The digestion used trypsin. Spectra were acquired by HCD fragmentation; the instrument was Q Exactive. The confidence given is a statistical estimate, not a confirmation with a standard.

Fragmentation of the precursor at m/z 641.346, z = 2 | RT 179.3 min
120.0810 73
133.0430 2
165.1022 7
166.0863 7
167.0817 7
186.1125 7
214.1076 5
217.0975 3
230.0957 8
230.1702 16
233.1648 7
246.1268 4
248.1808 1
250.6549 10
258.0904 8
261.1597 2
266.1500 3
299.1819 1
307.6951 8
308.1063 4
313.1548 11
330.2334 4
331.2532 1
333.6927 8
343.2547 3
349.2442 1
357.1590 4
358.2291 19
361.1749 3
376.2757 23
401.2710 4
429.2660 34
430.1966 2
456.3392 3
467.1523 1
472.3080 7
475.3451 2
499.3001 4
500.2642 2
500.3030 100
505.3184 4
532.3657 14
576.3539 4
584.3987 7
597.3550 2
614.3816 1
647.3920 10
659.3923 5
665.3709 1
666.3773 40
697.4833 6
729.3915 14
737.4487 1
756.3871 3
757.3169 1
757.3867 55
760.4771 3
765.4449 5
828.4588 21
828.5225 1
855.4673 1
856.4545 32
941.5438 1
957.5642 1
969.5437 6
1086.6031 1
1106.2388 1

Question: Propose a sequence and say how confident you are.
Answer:
#1 (+229.16)-QAAPC(+57.02)VLFF (0.99)

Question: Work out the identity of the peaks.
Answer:
- 120.0810: Imm-F
- 133.0430: Imm-C(cam)
- 166.0863: y1
- 230.0957: PC(+57.02)-CO internal
- 230.1702: whole tag
- 233.1648: LF-CO internal
- 258.0904: PC(+57.02) internal
- 261.1597: LF internal
- 313.1548: y2
- 330.2334: a1
- 357.1590: PC(+57.02)V internal
- 358.2291: b1
- 401.2710: a2
- 429.2660: b2
- 472.3080: a3
- 500.3030: b3
- 597.3550: b4
- 729.3915: a5
- 757.3867: b5
- 828.4588: a6
- 856.4545: b6
- 941.5438: a7
- 969.5437: b7

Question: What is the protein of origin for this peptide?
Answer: Transitional endoplasmic reticulum ATPase (VCP, P55072), residues 568 to 576.

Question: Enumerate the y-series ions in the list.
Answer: y1 and y2.

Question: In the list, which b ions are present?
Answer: b1, b2, b3, b4, b5, b6 and b7.

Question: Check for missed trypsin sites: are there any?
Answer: Zero missed sites.